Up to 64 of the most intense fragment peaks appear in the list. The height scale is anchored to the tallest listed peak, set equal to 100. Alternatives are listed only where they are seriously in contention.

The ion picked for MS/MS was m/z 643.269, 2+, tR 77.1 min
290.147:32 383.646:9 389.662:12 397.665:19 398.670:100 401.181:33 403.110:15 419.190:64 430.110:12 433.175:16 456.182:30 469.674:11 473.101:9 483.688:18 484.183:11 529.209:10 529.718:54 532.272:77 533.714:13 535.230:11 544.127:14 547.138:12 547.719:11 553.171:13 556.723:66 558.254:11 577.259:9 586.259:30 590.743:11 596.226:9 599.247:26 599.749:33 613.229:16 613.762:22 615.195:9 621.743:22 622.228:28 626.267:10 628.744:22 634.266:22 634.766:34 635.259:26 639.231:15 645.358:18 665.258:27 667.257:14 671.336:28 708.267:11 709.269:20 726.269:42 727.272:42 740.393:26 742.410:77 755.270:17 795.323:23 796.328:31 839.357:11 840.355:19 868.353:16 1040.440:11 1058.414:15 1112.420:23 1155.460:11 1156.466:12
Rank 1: DLFDPIIEDR with an iron(III) ion in place of three protons (+52.911 Da); the site is not settled (prob. 0.90)
Protein match: Creatine kinase B-type (CKB, P12277)
Protein positions: 87-96
Organism: Homo sapiens
Identified fragments: 532.27 y4, 742.41 y6, 419.19 y3, 634.77 parent-H2O²⁺ isotope, 401.18 y3-H2O, 290.15 y2, 634.27 parent-H2O²⁺, 645.36 y5, 544.13 b4, 529.21 y8²⁺

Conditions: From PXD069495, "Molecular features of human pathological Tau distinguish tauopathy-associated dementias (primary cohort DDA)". The sample under study is from Homo sapiens. Conditions of this sample: material: cerebral cortex; clinical group: chronic traumatic encephalopathy; extract: sarkosyl-insoluble fraction. Digestion was done with trypsin. The mass spectrometer was timsTOF Pro.